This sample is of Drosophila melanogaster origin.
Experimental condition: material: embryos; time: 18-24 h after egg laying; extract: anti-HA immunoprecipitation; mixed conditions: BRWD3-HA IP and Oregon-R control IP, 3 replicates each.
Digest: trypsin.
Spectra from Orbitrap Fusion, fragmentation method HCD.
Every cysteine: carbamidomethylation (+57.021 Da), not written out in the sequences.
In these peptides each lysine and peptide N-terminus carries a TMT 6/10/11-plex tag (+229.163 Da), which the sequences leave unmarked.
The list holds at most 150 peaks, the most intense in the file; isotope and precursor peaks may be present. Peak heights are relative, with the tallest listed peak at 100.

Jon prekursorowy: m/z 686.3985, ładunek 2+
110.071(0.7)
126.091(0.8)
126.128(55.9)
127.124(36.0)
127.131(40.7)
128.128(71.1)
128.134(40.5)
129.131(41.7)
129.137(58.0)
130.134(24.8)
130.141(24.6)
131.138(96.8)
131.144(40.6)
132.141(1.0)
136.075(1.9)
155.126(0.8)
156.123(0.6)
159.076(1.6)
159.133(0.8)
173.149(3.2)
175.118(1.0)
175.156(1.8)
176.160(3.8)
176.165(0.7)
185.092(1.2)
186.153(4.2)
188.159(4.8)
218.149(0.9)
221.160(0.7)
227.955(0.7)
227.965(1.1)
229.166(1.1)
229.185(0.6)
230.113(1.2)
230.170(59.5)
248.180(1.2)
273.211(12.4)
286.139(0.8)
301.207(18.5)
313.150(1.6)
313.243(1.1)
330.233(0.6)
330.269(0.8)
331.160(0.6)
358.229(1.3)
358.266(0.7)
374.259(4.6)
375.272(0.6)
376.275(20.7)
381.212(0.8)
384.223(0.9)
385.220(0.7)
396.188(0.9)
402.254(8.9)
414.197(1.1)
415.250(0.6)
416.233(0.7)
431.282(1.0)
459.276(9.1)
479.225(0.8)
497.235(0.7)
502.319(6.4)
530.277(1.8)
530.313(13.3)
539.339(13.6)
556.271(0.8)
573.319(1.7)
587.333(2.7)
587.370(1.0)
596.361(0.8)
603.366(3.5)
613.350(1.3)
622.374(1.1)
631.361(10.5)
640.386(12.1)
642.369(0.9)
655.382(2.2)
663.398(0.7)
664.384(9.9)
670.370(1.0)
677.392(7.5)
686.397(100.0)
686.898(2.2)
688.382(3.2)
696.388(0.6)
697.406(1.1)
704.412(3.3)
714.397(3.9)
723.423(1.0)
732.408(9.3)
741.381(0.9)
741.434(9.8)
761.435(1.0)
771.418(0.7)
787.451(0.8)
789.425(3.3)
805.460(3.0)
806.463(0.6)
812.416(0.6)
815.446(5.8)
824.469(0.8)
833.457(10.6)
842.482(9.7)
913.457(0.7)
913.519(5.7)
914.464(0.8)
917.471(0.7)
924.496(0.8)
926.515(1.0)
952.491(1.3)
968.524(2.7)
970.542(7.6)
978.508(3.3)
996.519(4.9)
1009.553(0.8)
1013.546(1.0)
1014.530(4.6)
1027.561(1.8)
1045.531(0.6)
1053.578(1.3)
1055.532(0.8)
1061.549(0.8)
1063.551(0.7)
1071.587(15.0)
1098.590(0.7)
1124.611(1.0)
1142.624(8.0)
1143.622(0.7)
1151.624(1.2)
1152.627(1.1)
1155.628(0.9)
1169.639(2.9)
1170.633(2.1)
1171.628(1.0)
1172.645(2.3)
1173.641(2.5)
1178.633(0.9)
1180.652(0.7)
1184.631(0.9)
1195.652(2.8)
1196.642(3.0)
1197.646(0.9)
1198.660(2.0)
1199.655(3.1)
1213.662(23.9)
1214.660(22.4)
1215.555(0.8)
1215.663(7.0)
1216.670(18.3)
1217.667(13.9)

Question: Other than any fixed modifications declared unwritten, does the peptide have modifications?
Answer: None.

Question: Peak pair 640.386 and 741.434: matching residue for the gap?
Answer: The residue matching the gap of 101.048 is threonine (T), residue mass 101.048.

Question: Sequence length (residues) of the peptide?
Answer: A total of 9 residues.

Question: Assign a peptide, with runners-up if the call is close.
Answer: ATGATTTYK (99%)

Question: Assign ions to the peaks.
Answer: 376.275 -> y1, 539.339 -> y2, 640.386 -> y3, 741.434 -> y4, 842.482 -> y5, 913.519 -> y6, 970.542 -> y7, 1071.587 -> y8, 301.207 -> b1, 402.254 -> b2, 459.276 -> b3, 530.313 -> b4, 631.361 -> b5, 732.408 -> b6, 833.457 -> b7, 996.519 -> b8, 358.266 -> y1-H2O, 622.374 -> y3-H2O, 723.423 -> y4-H2O, 824.469 -> y5-H2O, 1053.578 -> y8-H2O, 613.350 -> b5-H2O, 714.397 -> b6-H2O, 815.446 -> b7-H2O, 978.508 -> b8-H2O, 273.211 -> a1, 374.259 -> a2, 431.282 -> a3, 502.319 -> a4, 603.366 -> a5, 704.412 -> a6, 805.460 -> a7, 968.524 -> a8, 677.392 -> parent-H2O++, 686.397 -> parent++, 159.076 -> internal TG, 230.113 -> internal TGA, 331.160 -> internal TGAT, 136.075 -> imm(Y), 230.170 -> intact tag, 126.128 -> tag reporter, 127.124 -> tag reporter, 127.131 -> tag reporter, 128.128 -> tag reporter, 128.134 -> tag reporter, 129.131 -> tag reporter, 129.137 -> tag reporter, 130.134 -> tag reporter, 130.141 -> tag reporter, 131.138 -> tag reporter, 131.144 -> tag reporter, 132.141 -> tag reporter isotope, 686.898 -> parent++ isotope, 806.463 -> a7 isotope